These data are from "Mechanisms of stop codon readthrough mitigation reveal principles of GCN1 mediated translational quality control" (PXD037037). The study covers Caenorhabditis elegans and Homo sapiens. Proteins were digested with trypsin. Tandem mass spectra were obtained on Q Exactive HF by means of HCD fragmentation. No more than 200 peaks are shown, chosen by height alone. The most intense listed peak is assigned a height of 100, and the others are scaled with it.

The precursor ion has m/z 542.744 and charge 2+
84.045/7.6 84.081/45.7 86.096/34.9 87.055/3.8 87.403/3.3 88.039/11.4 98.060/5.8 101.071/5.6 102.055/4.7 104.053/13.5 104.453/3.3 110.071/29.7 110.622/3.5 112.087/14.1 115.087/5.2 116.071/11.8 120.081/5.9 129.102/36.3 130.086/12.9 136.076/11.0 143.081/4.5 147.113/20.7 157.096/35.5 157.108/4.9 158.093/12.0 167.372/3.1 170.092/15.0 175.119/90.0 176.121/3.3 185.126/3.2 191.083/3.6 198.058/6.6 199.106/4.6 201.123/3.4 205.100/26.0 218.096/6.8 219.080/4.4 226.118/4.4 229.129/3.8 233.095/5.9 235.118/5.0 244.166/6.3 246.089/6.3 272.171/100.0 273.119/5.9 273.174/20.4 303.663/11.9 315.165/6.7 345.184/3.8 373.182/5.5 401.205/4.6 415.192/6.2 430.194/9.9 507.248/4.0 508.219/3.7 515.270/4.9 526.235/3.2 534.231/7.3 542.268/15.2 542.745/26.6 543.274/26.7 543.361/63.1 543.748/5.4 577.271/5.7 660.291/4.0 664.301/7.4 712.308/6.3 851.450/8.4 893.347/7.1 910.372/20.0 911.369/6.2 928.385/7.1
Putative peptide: RSEGFSMDR
ID confidence: confident, 99%
Monoisotopic mass: 1083.4767 Da; Bond coverage: 5 of 8; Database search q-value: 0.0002; Species: Homo sapiens; Neutral mass: 1083.473 Da; Residues the ladder does not order: S2-E3, G4-F5, M7-D8
Peak labels: 175.119 is y1; 542.745 is precursor(2+); 910.372 is b8; 112.087 is imm(R-17); 104.053 is imm(M); 158.093 is y1-17; 88.039 is imm(D); 84.045 is imm(E-18); 664.301 is b6; 534.231 is precursor-17(2+); 893.347 is b8-17; 928.385 is y8; 712.308 is y6; 911.369 is b8 M+1; 273.119 is y2-17; 120.081 is imm(F); 577.271 is b5; 373.182 is b3; 157.108 is y1-18; 102.055 is imm(E); 345.184 is a3; 508.219 is y4; 176.121 is y1 M+1